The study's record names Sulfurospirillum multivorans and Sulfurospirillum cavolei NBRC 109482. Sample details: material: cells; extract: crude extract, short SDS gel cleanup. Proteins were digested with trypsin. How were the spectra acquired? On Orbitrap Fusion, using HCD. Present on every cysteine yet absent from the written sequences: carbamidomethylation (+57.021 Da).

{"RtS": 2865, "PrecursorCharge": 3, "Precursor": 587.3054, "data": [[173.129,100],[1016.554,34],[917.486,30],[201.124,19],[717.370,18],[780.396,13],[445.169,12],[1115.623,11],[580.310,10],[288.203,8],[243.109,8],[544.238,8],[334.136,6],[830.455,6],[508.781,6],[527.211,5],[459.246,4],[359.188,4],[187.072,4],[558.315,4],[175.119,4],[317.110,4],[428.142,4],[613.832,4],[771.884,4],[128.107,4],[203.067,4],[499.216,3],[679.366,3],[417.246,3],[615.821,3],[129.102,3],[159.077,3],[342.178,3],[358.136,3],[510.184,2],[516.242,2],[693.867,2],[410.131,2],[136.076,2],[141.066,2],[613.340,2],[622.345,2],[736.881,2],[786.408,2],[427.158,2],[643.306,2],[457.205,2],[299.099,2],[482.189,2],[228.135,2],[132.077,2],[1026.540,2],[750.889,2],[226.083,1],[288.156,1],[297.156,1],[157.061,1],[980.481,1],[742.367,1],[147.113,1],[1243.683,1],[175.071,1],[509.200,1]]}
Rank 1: SISDNQVVSIHYELR
Assignment confidence: firm, 99%
Mods: none
Precursor mass error: +2.4 ppm
Backbone bonds with an ion: 13 of 14
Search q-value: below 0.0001
Residues whose order the peaks leave open: S1-I2
Interpreted peaks: {"immonium Y": 136.076, "a2+": 173.129, "internal SD-CO": 175.071, "y1+": 175.119, "b2+": 201.124, "internal SD": 203.067, "internal QV": 228.135, "internal NQ": 243.109, "b3+": 288.156, "y2+": 288.203, "internal SDN-H2O": 299.099, "internal SDN": 317.110, "internal NQV": 342.178, "internal DNQ": 358.136, "y5++": 359.188, "y3+": 417.246, "internal SDNQ": 445.169, "internal DNQV": 457.205, "y7++": 459.246, "b5-H2O+": 499.216, "y8++": 508.781, "y9++": 558.315, "y4+": 580.310, "y10-H2O++": 613.340, "y10-NH3++": 613.832, "y10++": 622.345, "y11++": 679.366, "y5+": 717.370, "y12++": 736.881, "y13-NH3++": 771.884, "y13++": 780.396, "y6+": 830.455, "y7+": 917.486, "y8+": 1016.554, "y9+": 1115.623, "y10+": 1243.683}